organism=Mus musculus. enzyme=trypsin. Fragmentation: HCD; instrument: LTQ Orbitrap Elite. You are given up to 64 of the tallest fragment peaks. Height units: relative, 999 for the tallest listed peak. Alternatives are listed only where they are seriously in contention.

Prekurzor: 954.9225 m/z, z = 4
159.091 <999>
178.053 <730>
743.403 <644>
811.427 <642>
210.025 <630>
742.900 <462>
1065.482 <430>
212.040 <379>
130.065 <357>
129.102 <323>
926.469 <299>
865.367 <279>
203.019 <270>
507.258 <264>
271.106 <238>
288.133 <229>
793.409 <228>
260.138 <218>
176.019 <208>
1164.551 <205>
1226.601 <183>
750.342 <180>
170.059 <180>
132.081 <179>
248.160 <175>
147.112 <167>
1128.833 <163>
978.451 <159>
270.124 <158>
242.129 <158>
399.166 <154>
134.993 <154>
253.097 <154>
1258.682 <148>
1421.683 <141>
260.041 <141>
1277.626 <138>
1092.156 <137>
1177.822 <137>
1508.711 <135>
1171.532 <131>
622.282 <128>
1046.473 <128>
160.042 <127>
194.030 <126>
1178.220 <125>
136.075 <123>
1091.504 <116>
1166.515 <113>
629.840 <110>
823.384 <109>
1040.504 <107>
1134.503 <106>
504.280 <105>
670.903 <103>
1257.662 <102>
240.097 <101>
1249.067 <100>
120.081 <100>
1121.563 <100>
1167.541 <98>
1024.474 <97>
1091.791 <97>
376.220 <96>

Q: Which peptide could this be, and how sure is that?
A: WTEQDSSQMNLYKDGMQEHSGSLVSLDQDMQTK
Chance of being right: 0.99

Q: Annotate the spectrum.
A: y1-H2O at 129.102, imm. Y at 136.075, y1 at 147.112, imm. W at 159.091, y2 at 248.160, a2 at 260.138, b2-H2O at 270.124, b2 at 288.133, y3 at 376.220, b3-H2O at 399.166, y4 at 507.258, y5 at 622.282, y6 at 750.342, y15++ at 823.384, y7 at 865.367, y8 at 978.451, y9 at 1065.482, y10 at 1164.551, y21++ at 1167.541, y22++ at 1249.067, y11 at 1277.626, y13 at 1421.683, y14 at 1508.711

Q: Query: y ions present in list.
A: y1, y2, y3, y4, y5, y6, y7, y8, y9, y10, y11, y13, y14, y15, y21 and y22.